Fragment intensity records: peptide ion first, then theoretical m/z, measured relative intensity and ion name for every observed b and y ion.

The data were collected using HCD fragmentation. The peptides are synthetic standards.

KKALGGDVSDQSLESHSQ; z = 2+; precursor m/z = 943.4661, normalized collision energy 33
147.076 20 y_1
234.108 44 y_2
257.197 62 b_2
328.234 42 b_3
371.167 100 y_3
441.318 40 b_4
458.199 69 y_4
498.340 8 b_5
587.242 30 y_5
593.807 8 b_12 2+
670.388 23 b_7
700.326 18 y_6
769.457 10 b_8
787.358 23 y_7
826.916 9 b_16 2+
870.432 9 b_17 2+
879.419 15 y_17 2+
915.417 11 y_8

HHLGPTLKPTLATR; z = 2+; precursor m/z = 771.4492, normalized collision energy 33
175.119 8 y_1
275.125 100 b_2
276.167 1 y_2
347.204 3 y_3
388.209 19 b_3
445.231 7 b_4
460.288 1 y_4
549.338 3 y_10 2+
577.848 12 y_11 2+
598.351 1 b_11 2+
634.390 18 y_12 2+
658.388 20 y_6
702.920 63 y_13 2+
756.415 2 b_7
786.483 10 y_7
884.510 4 b_8
1000.615 3 y_9
1097.668 26 y_10
1154.689 86 y_11
1267.773 84 y_12
1367.779 1 b_13
1404.832 3 y_13

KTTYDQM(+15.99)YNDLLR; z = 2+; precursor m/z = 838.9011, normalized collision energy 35
175.119 75 y_1
230.150 26 b_2
288.203 19 y_2
331.198 9 b_3
401.287 100 y_3
494.261 10 b_4
516.314 22 y_4
609.288 28 b_5
630.357 28 y_5
724.330 3 y_11 2+
737.346 5 b_6
793.420 69 y_6
940.456 20 y_7
1068.514 22 y_8
1183.541 24 y_9
1276.515 3 b_10
1346.604 10 y_10
1447.652 10 y_11

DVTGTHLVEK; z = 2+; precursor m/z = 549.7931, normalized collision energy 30
147.113 30 y_1
215.103 43 b_2
276.155 12 y_2
313.187 6 y_5 2+
316.150 10 b_3
373.172 4 b_4
375.224 11 y_3
392.222 11 y_7 2+
442.745 100 y_8 2+
488.308 4 y_4
492.280 12 y_9 2+
611.278 5 b_6
625.367 13 y_5
724.362 11 b_7
783.436 33 y_7
823.431 9 b_8
884.484 65 y_8
952.473 10 b_9

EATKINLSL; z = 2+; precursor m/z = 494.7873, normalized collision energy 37
132.102 100 y_1
201.087 7 b_2
219.134 71 y_2
543.314 5 b_5
657.357 14 b_6
770.441 4 b_7

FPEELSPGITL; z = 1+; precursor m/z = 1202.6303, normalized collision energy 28
233.150 2 y_2
245.128 4 b_2
374.171 3 b_3
500.308 100 y_5
503.214 14 b_4
587.340 30 y_6
616.298 23 b_5
703.330 52 b_6
800.383 3 b_7
857.404 8 b_8
970.488 36 b_9
1055.562 4 y_10
1071.536 12 b_10